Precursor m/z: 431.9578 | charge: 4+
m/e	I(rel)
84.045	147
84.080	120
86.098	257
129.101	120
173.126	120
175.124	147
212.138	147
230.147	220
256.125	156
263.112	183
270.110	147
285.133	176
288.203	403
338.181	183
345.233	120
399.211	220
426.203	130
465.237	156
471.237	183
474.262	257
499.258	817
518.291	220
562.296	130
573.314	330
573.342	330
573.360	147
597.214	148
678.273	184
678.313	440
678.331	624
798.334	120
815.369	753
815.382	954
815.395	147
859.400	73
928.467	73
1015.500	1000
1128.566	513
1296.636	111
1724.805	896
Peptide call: T(ph)KTGELSIHC(cam)TELR (0.60); alternatively TKT(ph)GELSIHC(cam)TELR (0.35); alternatively TKTGELS(ph)IHC(cam)TELR (0.05)
The peaks do not settle the modification site.
Protein match: Lysine--tRNA ligase (lysS, Q8XD57); Taxon: Escherichia coli
Marked peaks for the leading candidate: 84.05 E-18 immonium | 84.08 K-17 immonium | 86.10 L/I immonium | 212.14 b2-98 | 288.20 y2 | 338.18 int SIH | 499.26 b5-98 | 518.29 y4 | 678.33 y5 | 815.38 y6 | 928.47 y7 | 1015.50 y8 | 1128.57 y9 | 1296.64 y11-18 | 1724.81 p

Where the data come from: Sample: Escherichia coli. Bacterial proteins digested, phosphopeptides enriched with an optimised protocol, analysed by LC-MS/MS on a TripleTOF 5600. The sample: extract: phosphopeptide enrichment. Enzymatic digestion was performed using trypsin. The spectra were recorded on TripleTOF 5600.